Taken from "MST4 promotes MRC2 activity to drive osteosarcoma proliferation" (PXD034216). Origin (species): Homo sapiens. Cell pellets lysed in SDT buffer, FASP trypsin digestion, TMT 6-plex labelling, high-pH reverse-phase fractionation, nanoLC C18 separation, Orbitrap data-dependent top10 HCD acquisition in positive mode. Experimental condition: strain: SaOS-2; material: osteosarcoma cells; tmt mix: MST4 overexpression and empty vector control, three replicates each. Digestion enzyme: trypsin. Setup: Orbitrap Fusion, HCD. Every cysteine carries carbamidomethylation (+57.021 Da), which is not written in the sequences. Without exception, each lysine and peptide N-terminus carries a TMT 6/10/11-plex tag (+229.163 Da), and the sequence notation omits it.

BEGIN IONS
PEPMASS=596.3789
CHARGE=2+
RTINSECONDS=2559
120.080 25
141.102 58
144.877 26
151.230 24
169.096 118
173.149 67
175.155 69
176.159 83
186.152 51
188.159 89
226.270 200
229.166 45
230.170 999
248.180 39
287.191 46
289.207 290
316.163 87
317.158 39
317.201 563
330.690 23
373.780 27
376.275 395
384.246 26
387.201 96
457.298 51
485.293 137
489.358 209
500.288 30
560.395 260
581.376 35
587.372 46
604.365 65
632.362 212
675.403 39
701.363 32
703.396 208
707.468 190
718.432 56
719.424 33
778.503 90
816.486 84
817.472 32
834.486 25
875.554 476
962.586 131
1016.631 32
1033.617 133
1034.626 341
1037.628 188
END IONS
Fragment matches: imm(F) = 120.080 | int. PA-CO = 141.102 | int. PA = 169.096 | intact tag = 230.170 | a1 = 289.207 | int. PAF = 316.163 | b1 = 317.201 | y1 = 376.275 | int. PAFA = 387.201 | a3 = 457.298 | b3 = 485.293 | y2 = 489.358 | int. PAFAL = 500.288 | y3 = 560.395 | prec-H2O²⁺ = 587.372 | a4 = 604.365 | b4 = 632.362 | a5 = 675.403 | b5 = 703.396 | y4 = 707.468 | y5 = 778.503 | b6 = 816.486 | y6 = 875.554
Sequences that fit:
- SPAFALK: almost certain
PTMs: only the fixed ones
Explained intensity: 71%
From protein: Targeting protein for Xklp2 (TPX2, Q9ULW0)
Location: 486-492
Protein's organism: Homo sapiens
Order taken from the database: none